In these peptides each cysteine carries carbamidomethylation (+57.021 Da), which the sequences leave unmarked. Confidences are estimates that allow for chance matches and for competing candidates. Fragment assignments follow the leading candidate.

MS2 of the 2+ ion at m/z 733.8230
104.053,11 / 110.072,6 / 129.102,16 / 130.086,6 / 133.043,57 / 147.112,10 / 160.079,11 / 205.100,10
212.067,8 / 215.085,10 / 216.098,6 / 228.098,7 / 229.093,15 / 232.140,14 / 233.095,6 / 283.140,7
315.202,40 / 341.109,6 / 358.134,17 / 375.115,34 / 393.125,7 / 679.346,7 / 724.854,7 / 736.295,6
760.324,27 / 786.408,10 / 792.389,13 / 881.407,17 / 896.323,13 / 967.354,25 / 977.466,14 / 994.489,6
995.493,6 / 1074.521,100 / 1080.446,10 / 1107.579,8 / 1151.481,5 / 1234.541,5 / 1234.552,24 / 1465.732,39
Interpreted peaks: y1 +K at 147.11, y3 +PA at 315.20, y7 at 792.39, y9 +GQ at 977.47, y10 +P at 1074.52, y11 +C at 1234.55, b2 +MT at 233.10, b3 +C at 393.13, y1-H2O at 129.10, y1-NH3 at 130.09, b2-H2O at 215.09, b3-H2O at 375.12, a2 at 205.10, internal TN at 216.10, internal PGQ at 283.14, immonium M at 104.05, immonium C(cam) at 133.04
Candidates: {"MTCPGQTNFDPAK": 0.99}
Monoisotopic mass: 1465.6330 Da | Error: -1.0 ppm | Intensity explained: 57% | Cleavages seen: 6 of 12 | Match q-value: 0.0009 | From protein: Chitin-binding type-2 domain-containing protein (NEMVEDRAFT_v1g180912, A7RQV4) | Residues: 127-139 | Termini: one end was not made by the enzyme

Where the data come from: The analysed material came from Nematostella vectensis. Peptides were generated by digestion with trypsin. MS used: Q Exactive. Fragment m/z values are singly charged equivalents where a charge could be assigned, and as recorded otherwise.